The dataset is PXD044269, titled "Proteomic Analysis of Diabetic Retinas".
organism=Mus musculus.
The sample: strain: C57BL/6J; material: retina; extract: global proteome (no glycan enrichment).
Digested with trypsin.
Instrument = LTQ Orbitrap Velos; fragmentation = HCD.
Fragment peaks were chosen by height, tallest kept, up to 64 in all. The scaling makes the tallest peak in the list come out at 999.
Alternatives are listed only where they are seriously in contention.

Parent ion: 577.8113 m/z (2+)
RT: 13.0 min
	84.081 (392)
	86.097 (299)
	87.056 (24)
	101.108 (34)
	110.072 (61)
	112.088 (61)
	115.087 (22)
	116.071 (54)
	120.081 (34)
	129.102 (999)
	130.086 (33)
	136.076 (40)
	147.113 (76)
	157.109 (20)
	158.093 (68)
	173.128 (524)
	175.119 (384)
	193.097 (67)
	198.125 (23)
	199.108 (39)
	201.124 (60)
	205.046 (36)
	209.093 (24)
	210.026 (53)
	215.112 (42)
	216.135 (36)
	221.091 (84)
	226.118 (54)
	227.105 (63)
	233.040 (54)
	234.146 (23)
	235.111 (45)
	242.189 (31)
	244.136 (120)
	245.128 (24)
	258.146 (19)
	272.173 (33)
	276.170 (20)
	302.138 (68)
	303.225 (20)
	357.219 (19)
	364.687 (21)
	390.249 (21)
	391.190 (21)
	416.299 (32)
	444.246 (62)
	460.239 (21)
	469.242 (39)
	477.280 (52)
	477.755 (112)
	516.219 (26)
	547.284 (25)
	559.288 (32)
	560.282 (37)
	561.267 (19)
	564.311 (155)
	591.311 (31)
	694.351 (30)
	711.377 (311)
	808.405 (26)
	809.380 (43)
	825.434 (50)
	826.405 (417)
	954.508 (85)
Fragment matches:
ion	m/z
Imm-K-NH3	84.08
Imm-L/I	86.10
Imm-K	101.11
Imm-R-NH3	112.09
Imm-F	120.08
y1-H2O	157.11
y1-NH3	158.09
a2	173.13
y1	175.12
int SK-H2O	198.13
b2	201.12
int SK	216.14
int LK	242.19
y3	390.25
b4	444.25
y8-NH3²⁺	469.24
y4	477.28
y8²⁺	477.76
y5-NH3	547.28
y5	564.31
b5	591.31
y6-NH3	694.35
y6	711.38
y7-H2O	808.41
y7-NH3	809.38
y7	826.41
y8	954.51
Suggested sequence: SLKDFSSSKR, 0.99
Chemical formula: C49H83N15O17; Share of listed intensity explained: 58%; Taxon: Mus musculus; Measured neutral mass: 1153.608 Da; Order not fixed by the main ion series: S1-L2, S8-K9